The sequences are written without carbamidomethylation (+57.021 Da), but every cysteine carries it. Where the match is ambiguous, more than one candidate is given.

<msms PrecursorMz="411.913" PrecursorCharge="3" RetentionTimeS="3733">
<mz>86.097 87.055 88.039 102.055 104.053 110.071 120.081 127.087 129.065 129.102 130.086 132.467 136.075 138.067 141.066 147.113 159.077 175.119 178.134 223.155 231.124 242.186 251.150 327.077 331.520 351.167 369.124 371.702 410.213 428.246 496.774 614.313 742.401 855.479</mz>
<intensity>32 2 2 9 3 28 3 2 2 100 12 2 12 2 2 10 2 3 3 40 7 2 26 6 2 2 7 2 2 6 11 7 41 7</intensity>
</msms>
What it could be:
1) LKHIPRPNMK: 90%
Mods: none | Formula: C55H96N18O12S | Matched intensity: 65% | Cleavages seen: 4 of 9 | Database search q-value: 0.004 | Neutral mass: 1232.717 Da
Ions assigned:
  129.102 y1-H2O
  742.401 y6
  86.097 imm(L/I)
  110.071 imm(H)
  130.086 y1-NH3
  496.774 y8++
  147.113 y1
  855.479 y7
  428.246 y7++
  104.053 imm(M)
  371.702 y6++
  242.186 b2
  331.520 y8+++
  87.055 imm(N)

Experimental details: Species of origin: Caenorhabditis elegans. Sample conditions: material: whole animals, neuronal proteins labelled by TurboID; genotype: pkc-1(nj3) loss of function; pan-neuronal TurboID; time: young adult; extract: streptavidin-enriched proteins, total peptides. The protease here was trypsin. MS/MS on Q Exactive HF, fragmentation by HCD.